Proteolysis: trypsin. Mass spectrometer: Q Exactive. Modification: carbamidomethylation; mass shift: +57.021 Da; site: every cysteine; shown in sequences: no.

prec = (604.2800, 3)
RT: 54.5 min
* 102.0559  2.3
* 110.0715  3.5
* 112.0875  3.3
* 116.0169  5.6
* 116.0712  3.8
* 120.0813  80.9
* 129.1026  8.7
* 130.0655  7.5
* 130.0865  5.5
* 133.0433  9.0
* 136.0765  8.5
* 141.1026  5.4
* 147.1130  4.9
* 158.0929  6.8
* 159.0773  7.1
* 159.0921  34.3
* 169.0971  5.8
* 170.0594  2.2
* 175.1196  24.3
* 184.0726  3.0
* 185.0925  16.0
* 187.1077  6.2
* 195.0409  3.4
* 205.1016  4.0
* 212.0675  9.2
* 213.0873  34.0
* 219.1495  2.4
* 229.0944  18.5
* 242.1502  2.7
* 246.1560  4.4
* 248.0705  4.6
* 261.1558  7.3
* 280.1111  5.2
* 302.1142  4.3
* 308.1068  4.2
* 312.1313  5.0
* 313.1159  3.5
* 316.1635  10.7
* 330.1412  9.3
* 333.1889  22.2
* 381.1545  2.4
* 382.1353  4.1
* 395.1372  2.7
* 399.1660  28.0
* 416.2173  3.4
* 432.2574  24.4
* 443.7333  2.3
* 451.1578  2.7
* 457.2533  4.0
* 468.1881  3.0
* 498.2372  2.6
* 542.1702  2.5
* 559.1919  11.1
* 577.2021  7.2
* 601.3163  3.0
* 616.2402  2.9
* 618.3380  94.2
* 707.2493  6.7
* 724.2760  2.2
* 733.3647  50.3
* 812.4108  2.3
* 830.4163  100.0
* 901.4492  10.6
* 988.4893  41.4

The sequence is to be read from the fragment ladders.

The precursor sits at m/z 604.2800 with charge 3+, so the neutral mass is 1809.818 Da.

y ladder from the C-terminus, baseline water + proton = 19.018:
y1 175.1196: +156.1018 = R
y2 246.1560: +71.0364 = A
y3 333.1889: +87.0329 = S
y4 432.2574: +99.0685 = V
y5 618.3380: +186.0806 = W
y6 733.3647: +115.0267 = D
y7 830.4163: +97.0516 = P
y8 901.4492: +71.0329 = A
y9 988.4893: +87.0401 = S
Final y -> MH+: 822.34 = an unassigned stretch

b ladder as read from the N-terminus, with a proton (1.007) as the base:
b2 229.0944: +228.0871 = a gap that fits M + P, or N + N (order open)
b3 330.1412: +101.0468 = T
b5 577.2021: +247.0609 = a gap that fits C(+57.02) + S (order open)
b6 724.2760: +147.0739 = F

The complement of y 988.4893 lies 99.07 from b 724.2760: V

Result: <gap 228.0871>T<gap 247.0609>FVSAPDWVSAR, incomplete where a mass is shown.

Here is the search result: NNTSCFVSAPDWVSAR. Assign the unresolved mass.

- NN: calculated 228.086, observed 228.0871
- SC[Carbamidomethyl]: calculated 247.063, observed 247.0609
Calculated mass 1809.810 Da; observed 1809.818 Da.

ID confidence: 99%
Peak assignments: 112.0875: immonium R-17, 120.0813: immonium F, 133.0433: immonium C(cam), 141.1026: internal-AP-28, 158.0929: y(1)-17, 159.0773: internal-SA, 159.0921: immonium W, 169.0971: internal-AP, 175.1196: y(1), 185.0925: internal-PD-28, 187.1077: internal-VS, 212.0675: b(2)-17, 213.0873: internal-PD, 229.0944: b(2), 246.1560: y(2), 248.0705: internal-SC, 280.1111: internal-CF-28, 302.1142: internal-DW, 308.1068: internal-CF, 312.1313: b(3)-18, 313.1159: b(3)-17, 316.1635: y(3)-17, 330.1412: b(3), 333.1889: y(3), 395.1372: internal-SCF, 399.1660: b(4)-18, 432.2574: y(4), 498.2372: internal-PDWV, 559.1919: b(5)-18, 577.2021: b(5), 601.3163: y(5)-17, 618.3380: y(5), 707.2493: b(6)-17, 724.2760: b(6), 733.3647: y(6), 812.4108: y(7)-18, 830.4163: y(7), 901.4492: y(8), 988.4893: y(9)